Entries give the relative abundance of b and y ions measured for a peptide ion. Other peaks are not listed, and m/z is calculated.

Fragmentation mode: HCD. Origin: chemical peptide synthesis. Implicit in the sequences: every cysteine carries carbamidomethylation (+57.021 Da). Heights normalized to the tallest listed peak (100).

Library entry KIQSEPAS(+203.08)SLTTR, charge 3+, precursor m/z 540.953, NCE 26
pic 242.186 / 15 [b2]
pic 245.653 / 3 [y4^2+]
pic 276.167 / 3 [y2]
pic 342.190 / 4 [b6^2+]
pic 370.245 / 21 [b3]
pic 377.214 / 53 [y3]
pic 457.277 / 9 [b4]
pic 490.298 / 25 [y4]
pic 577.330 / 41 [y5]
pic 586.320 / 100 [b5]
pic 683.372 / 4 [b6]
pic 754.409 / 60 [b7]

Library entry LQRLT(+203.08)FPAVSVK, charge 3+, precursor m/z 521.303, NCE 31
pic 147.113 / 83 [y1]
pic 242.150 / 10 [b2]
pic 246.181 / 51 [y2]
pic 300.689 / 35 [y6^2+]
pic 333.213 / 100 [y3]
pic 374.224 / 2 [y7^2+]
pic 398.251 / 12 [b3]
pic 432.282 / 23 [y4]
pic 503.319 / 13 [y5]
pic 511.335 / 8 [b4]
pic 600.372 / 83 [y6]
pic 660.880 / 3 [y10^2+]
pic 724.909 / 7 [y11^2+]
pic 747.440 / 14 [y7]

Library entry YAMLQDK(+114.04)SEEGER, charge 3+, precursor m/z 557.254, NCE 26
pic 175.119 / 6 [y1]
pic 235.108 / 50 [b2]
pic 353.654 / 2 [y6^2+]
pic 361.183 / 18 [y3]
pic 366.148 / 15 [b3]
pic 474.723 / 8 [y7^2+]
pic 479.232 / 9 [b4]
pic 490.226 / 22 [y4]
pic 532.236 / 9 [y8^2+]
pic 596.265 / 25 [y9^2+]
pic 607.291 / 4 [b5]
pic 619.268 / 17 [y5]
pic 652.807 / 47 [y10^2+]
pic 706.300 / 36 [y6]
pic 718.328 / 100 [y11^2+]
pic 722.318 / 3 [b6]
pic 753.846 / 44 [y12^2+]
pic 948.438 / 8 [y7]
pic 1063.465 / 14 [y8]
pic 1191.524 / 4 [y9]